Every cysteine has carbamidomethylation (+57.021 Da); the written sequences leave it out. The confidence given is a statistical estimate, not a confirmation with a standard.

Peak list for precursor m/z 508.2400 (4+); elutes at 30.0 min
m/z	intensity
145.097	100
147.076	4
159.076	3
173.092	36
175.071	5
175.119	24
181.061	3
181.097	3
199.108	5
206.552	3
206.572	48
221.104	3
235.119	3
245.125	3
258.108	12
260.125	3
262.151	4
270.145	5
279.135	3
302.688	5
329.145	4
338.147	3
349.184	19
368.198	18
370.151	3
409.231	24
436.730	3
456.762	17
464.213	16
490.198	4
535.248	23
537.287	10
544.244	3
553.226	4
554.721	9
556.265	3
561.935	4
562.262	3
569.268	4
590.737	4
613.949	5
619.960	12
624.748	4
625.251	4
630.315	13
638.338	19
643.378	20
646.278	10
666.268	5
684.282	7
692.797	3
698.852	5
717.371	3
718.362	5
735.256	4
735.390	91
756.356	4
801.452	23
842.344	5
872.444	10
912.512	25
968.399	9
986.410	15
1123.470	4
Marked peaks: 175.119 is y(1) +R, 409.231 is y(3) +PH, 537.287 is y(4) +Q, 638.338 is y(5) +T, 735.390 is y(6) +P, 368.198 is y(6)++, 872.444 is y(7) +H, 436.730 is y(7)++, 630.315 is y(11)++, 698.852 is y(12)++ +H, 756.356 is y(13)++ +D, 561.935 is y(15)+++ +TA, 619.960 is y(17)+++ +SS, 173.092 is b(2) +TA, 260.125 is b(3) +S, 717.371 is y(6)-H2O, 718.362 is y(6)-NH3, 329.145 is b(4)-H2O, 145.097 is a(2), 147.076 is SS-CO internal, 159.076 is AS internal, 175.071 is SS internal, 181.097 is PT-H2O internal, 199.108 is PT internal, 235.119 is HP internal
Best candidate: TASSTADHSATQHPTQPHR
Confidence: almost certain, 99%
Calculated monoisotopic mass: 2028.9362 Da; Mass error: -2.6 ppm; Bonds covered: 12 of 18; Source protein: Zinc finger protein 592 (ZNF592, Q92610); Location: 838-856; Protein's organism: Homo sapiens; Order not fixed by the main ion series: T1-A2, T5-A6, S9-Q12, P17-H18

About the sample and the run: The analysed material came from Homo sapiens. enzyme=trypsin. The data were collected using HCD fragmentation.